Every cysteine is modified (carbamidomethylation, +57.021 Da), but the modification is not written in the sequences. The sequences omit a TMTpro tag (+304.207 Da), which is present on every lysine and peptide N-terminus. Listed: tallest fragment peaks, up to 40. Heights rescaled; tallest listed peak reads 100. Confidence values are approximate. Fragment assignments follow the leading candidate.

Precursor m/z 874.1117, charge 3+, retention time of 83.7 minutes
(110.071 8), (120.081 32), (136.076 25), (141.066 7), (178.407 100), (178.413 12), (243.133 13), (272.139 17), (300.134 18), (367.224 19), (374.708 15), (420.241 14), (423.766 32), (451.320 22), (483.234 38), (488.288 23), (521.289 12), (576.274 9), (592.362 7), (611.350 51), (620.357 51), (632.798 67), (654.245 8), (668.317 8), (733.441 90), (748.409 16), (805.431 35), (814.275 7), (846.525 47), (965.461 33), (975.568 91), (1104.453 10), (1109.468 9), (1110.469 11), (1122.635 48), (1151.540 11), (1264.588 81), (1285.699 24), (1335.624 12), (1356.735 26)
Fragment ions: y1 451.320; y2 611.350; y3 748.409; y3^2 374.708; y4 805.431; y5 965.461; y5^2 483.234; y6 1151.540; y6^2 576.274; y7 1264.588; y7^2 632.798; y8 1335.624; y8^2 668.317; b1 420.241; b2 521.289; b3 620.357; b4 733.441; b5 846.525; b6 975.568; b7 1122.635; b8 1285.699; b9 1356.735; a3 592.362; internal-LE 243.133; internal-P[Oxidation]W-28 272.139; internal-P[Oxidation]W 300.134; internal-P[Oxidation]WCGH 654.245; internal-P[Oxidation]WCGHC 814.275; imm H 110.071; imm F 120.081; imm Y 136.076
Putative IDs:
1. DTVLLEFYAP[Oxidation]WCGHCK (prob. 85%)
2. DTVLLEFYAPW[Oxidation]CGHCK (prob. 5%)
The peaks do not settle the modification site.
Formula: C107[13C]14H180N24[15N]4O32S2
Intensity explained: 81%
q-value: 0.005
Source protein: Protein disulfide-isomerase A4 (PDIA4, P13667)
Observed mass: 2619.313 Da
Residues whose order the peaks leave open: none

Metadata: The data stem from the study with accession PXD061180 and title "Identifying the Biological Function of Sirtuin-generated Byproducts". Organism(s): Homo sapiens. Recorded for this sample: strain: HCT116; material: cell lysate; extract: soluble fraction after 48-58 °C heat gradient; multiplexed treatments: water control, O-acetyl-ADP-ribose, ADP-ribose, nicotinamide, NAD, AMP (1 mM each). The protease used was trypsin. MS2 spectra: HCD, acquired on Orbitrap Fusion Lumos.